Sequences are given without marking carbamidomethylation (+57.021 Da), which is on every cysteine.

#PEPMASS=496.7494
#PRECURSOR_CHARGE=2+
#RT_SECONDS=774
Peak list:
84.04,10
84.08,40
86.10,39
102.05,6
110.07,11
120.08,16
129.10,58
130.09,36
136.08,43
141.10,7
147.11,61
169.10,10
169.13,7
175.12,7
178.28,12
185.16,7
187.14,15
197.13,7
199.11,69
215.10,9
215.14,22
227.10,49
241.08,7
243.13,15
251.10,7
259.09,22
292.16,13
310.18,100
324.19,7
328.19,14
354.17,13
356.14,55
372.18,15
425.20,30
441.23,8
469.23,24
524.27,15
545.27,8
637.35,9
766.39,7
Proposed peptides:
1. PEELVDYK 0.99
Modifications: none
Calculated mass: 991.4862 Da
Precursor mass error: -2.0 ppm
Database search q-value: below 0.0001
Neutral mass: 991.484 Da
Stretches of unproven order: P1-E2
Marked peaks:
84.04  E-H2O immonium
84.08  K-NH3 immonium
86.10  L/I immonium
102.05  E immonium
129.10  y1-H2O+
130.09  y1-NH3+
136.08  Y immonium
147.11  y1+
199.11  a2+
215.10  int(VD)
215.14  int(EL-CO)
227.10  b2+
241.08  int(EE-H2O)
243.13  int(EL)
259.09  int(EE)
292.16  y2-H2O+
310.18  y2+
328.19  int(LVD)
354.17  int(EEL-H2O)
356.14  b3+
372.18  int(EEL)
425.20  y3+
441.23  a4+
469.23  b4+
524.27  y4+
637.35  y5+
766.39  y6+

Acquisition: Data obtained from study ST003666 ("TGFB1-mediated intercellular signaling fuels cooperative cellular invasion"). In terms of species, the sample is from Homo sapiens. The sample: material: conditioned medium; strain: follower subpopulation. Digestion enzyme: trypsin. These are HCD spectra acquired on Thermo Orbitrap Fusion Lumos Tribrid.